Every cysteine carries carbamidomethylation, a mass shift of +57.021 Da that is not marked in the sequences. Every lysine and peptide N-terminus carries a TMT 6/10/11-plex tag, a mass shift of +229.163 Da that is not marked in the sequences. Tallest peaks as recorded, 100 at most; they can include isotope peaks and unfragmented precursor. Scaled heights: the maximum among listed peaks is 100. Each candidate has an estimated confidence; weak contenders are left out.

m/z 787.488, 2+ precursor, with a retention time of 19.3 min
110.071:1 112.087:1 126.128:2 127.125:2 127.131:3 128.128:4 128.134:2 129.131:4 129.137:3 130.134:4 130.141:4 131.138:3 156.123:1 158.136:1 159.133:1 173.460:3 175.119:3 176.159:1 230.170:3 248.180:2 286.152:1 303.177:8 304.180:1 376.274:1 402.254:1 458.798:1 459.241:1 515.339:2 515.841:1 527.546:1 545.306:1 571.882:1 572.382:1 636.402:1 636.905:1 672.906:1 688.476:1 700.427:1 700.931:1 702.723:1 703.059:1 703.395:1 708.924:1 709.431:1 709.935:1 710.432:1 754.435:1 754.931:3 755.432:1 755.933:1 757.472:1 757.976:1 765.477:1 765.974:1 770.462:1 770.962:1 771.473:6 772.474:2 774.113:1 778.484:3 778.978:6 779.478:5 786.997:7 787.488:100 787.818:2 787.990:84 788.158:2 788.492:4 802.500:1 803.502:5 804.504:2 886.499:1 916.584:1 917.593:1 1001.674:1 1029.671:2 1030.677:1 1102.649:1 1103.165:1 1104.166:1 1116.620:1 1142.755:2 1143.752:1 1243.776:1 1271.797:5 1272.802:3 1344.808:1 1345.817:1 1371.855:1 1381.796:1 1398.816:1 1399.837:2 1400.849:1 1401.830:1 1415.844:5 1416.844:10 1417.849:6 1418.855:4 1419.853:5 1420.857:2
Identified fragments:
| m/z | ion |
|---|---|
| 175.119 | y1+ |
| 303.177 | y2+ |
| 545.306 | y4+ |
| 771.473 | y6+ |
| 886.499 | y7+ |
| 688.476 | b2+ |
| 803.502 | b3+ |
| 916.584 | b4+ |
| 458.798 | b4++ |
| 1029.671 | b5+ |
| 515.339 | b5++ |
| 1142.755 | b6+ |
| 571.882 | b6++ |
| 1271.797 | b7+ |
| 636.402 | b7++ |
| 700.427 | b8++ |
| 286.152 | y2-NH3+ |
| 1001.674 | a5+ |
| 778.484 | prec-H2O++ |
| 778.978 | prec-NH3++ |
| 787.488 | prec++ |
| 112.087 | R-NH3 immonium |
| 230.170 | whole tag |
| 126.128 | tag reporter |
| 127.125 | tag reporter |
| 127.131 | tag reporter |
| 128.128 | tag reporter |
| 128.134 | tag reporter |
| 129.131 | tag reporter |
| 129.137 | tag reporter |
| 130.134 | tag reporter |
| 130.141 | tag reporter |
| 131.138 | tag reporter |
| 304.180 | y2+ M+1 |
| 515.841 | b5++ M+1 |
| 572.382 | b6++ M+1 |
| 636.905 | b7++ M+1 |
| 700.931 | b8++ M+1 |
| 772.474 | y6+ M+1 |
| 779.478 | prec-NH3++ M+1 |
| 787.990 | prec++ M+1 |
| 788.492 | prec++ M+2 |
| 804.504 | b3+ M+1 |
| 917.593 | b4+ M+1 |
| 1030.677 | b5+ M+1 |
| 1143.752 | b6+ M+1 |
| 1272.802 | b7+ M+1 |
First choice: TKDLIIEQR - 0.99
Calculated mass: 1572.9605 Da
Explained intensity: 77%
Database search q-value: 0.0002
Observed mass: 1572.961 Da

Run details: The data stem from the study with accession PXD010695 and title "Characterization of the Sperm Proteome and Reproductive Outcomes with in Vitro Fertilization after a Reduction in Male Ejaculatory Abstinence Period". This sample is of Homo sapiens origin. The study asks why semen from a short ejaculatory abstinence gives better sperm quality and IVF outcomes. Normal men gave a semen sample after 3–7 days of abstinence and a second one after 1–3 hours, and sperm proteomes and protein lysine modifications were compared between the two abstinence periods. Proteolytic enzyme: trypsin. Setup: Orbitrap Fusion, HCD.